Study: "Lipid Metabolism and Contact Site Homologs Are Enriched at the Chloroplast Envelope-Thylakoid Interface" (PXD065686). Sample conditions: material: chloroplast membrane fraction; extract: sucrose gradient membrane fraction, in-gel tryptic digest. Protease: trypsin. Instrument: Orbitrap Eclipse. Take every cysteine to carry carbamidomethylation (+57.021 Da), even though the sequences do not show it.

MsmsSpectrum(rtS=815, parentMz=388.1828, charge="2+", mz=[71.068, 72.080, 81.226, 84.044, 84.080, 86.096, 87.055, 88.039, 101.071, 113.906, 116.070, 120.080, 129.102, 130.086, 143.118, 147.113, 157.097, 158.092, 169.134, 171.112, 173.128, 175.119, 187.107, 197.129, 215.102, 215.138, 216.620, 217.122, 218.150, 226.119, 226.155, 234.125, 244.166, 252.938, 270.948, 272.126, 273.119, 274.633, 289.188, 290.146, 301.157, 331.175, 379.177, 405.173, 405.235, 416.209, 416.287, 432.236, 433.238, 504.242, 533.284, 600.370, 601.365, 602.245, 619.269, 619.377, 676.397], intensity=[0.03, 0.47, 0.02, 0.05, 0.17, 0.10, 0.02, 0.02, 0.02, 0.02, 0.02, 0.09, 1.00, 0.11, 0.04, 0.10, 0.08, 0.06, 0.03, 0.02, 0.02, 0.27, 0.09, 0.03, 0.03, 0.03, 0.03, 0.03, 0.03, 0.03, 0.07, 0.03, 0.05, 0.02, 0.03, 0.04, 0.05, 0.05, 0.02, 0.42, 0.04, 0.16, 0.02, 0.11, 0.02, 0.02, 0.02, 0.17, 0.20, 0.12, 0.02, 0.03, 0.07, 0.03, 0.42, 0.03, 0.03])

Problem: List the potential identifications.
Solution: GVDVDDR [confident]

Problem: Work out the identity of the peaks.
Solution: 175.12 (y_1) | 290.15 (y_2) | 405.17 (y_3) | 504.24 (y_4) | 619.27 (y_5) | 157.10 (b_2) | 272.13 (b_3) | 158.09 (y_1-NH3) | 273.12 (y_2-NH3) | 602.25 (y_5-NH3) | 129.10 (a_2) | 379.18 (p-H2O++) | 187.11 (internal-VD-CO) | 215.10 (internal-VD) | 72.08 (imm V) | 88.04 (imm D)

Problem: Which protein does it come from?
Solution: Cytochrome P450 97B1, chloroplastic (CYP97B1, Q43078, Pisum sativum), residues 344 to 350; it is shared, with other genes numbering 1.

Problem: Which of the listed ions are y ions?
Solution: y1, y2, y3, y4 and y5.